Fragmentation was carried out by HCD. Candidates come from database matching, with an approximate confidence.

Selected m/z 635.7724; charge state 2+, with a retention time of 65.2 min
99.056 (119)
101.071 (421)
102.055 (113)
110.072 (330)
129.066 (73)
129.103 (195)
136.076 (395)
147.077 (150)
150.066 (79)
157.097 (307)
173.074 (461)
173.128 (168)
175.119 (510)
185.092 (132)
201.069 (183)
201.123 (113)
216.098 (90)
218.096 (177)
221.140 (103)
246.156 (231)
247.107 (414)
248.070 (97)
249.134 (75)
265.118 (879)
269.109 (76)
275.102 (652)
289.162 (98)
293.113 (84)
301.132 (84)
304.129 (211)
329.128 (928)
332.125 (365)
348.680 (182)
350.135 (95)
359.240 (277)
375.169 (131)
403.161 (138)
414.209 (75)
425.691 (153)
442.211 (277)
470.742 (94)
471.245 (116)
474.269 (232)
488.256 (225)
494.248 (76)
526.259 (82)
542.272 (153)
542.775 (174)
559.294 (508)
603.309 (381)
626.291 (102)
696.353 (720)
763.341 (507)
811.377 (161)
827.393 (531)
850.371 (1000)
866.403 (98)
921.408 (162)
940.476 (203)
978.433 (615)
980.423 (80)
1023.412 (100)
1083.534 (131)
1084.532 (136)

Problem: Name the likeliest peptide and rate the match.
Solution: EYGASC[+57.0215]EDIAR (confidence 99%)

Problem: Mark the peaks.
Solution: int(GA-CO) = 101.071 | a1 = 102.055 | int(GA) = 129.066 | immonium Y = 136.076 | y1 = 175.119 | int(GAS) = 216.098 | y2 = 246.156 | int(SC[+57.0215]) = 248.070 | a2 = 265.118 | b2-H2O = 275.102 | b2 = 293.113 | b3-H2O = 332.125 | b3 = 350.135 | y3 = 359.240 | b4-H2O = 403.161 | y7(2+) = 425.691 | y4 = 474.269 | y5 = 603.309 | y6 = 763.341 | y7 = 850.371 | y8 = 921.408 | y9 = 978.433

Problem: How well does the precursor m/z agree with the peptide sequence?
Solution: The error is +0.5 ppm, given a calculated m/z of 635.7721.